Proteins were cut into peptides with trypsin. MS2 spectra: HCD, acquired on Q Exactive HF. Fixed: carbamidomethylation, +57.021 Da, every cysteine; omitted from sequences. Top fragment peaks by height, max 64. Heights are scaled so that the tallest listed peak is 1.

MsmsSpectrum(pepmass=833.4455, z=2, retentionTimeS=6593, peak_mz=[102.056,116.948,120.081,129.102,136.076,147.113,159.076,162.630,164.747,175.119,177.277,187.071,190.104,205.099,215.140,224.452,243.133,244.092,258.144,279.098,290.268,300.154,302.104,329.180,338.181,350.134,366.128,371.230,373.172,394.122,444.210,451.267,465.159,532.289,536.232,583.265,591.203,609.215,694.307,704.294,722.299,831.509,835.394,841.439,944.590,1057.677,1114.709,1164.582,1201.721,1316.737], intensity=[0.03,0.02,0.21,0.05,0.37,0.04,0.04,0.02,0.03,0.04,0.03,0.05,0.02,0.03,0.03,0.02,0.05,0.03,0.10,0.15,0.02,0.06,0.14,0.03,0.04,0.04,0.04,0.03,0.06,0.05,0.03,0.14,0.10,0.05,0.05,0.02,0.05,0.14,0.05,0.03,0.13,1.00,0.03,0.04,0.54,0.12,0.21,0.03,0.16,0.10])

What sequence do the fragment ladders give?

The precursor has m/z 833.4455 and charge 2+, which gives a neutral mass of 1664.876 Da.

y series, reading in from the C-terminus, initial value water plus a proton (19.018):
y1 175.119: +156.101 = R
y2 338.181: +163.062 = Y
y3 451.267: +113.086 = L/I
y 831.509: +380.242 = an unread stretch
y 944.590: +113.081 = L/I
y 1057.677: +113.087 = L/I
y 1114.709: +57.032 = G
Intact peptide (MH+) less the final y ion: 551.17 = an unread stretch

In the b series, reading runs from the N-terminus and begins at a proton (1.007):
b 187.071: +186.064 = a gap consistent with W, or A + D, or E + G
b 350.134: +163.063 = Y
b 465.159: +115.025 = D
b 609.215: +144.056 = a gap consistent with G + S
b 722.299: +113.084 = L/I
b 835.394: +113.095 = L/I

The complement of y 1114.709 lies 87.02 from b 465.159: S

Combined: <gap 186.064>YDSGLL<gap 380.242>LYR. These steps give only the mass of each gap. Leu and Ile weigh the same, so both are written L.

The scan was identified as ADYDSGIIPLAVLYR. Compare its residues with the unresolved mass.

186.064 = AD (calculated 186.064)
380.242 = PLAV (calculated 380.242)
Calculated mass 1664.877 Da; observed 1664.876 Da.

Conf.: near certain, 99%
Matched peaks:
136.076: imm Y
159.076: a2
175.119: y1
187.071: b2
258.144: internal SGI
279.098: internal DY
338.181: y2
350.134: b3
366.128: internal YDS
371.230: internal SGII
373.172: internal DSGI
394.122: internal DYD
451.267: y3
465.159: b4
591.203: b6-H2O
609.215: b6
694.307: a7
704.294: b7-H2O
722.299: b7
831.509: y7
835.394: b8
944.590: y8
1057.677: y9
1114.709: y10
1201.721: y11
1316.737: y12